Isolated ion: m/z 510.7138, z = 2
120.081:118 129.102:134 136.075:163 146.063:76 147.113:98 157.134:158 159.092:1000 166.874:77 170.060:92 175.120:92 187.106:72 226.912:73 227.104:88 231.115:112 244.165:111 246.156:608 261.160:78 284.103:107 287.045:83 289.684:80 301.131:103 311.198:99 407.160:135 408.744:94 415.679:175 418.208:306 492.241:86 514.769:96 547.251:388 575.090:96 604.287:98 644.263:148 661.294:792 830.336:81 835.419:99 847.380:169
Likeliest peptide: (+42.01)-MWNEGDAR
Confidence in the match: 99%
Modifications: acetylation on the N-terminus; Molecular formula: C42H61N13O15S; Calculated monoisotopic mass: 1019.4131 Da; Mass error: -0.0 ppm; Protein's organism: Trichoplusia ni; Residues the ladder does not order: G5-D6
Interpreted peaks: [(175.120, "y1 +R"), (246.156, "y2 +A"), (418.208, "y4 +GD"), (547.251, "y5 +E"), (661.294, "y6 +N"), (847.380, "y7 +W"), (644.263, "y6-NH3"), (830.336, "y7-NH3"), (415.679, "y7-NH3++"), (146.063, "a1"), (301.131, "internal-WN"), (159.092, "immonium W")]

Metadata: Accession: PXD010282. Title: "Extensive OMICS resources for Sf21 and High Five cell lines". The study covers Spodoptera frugiperda and Trichoplusia ni. Conditions of this sample: strain: High Five; material: cells; extract: tryptic peptides, high pH reversed-phase prefractionated; method: MaxQuant Andromeda peak list, HCD FTMS. Digestion was done with trypsin. Multiply charged fragments may be listed at their singly charged m/z, since the data were charge-deconvoluted.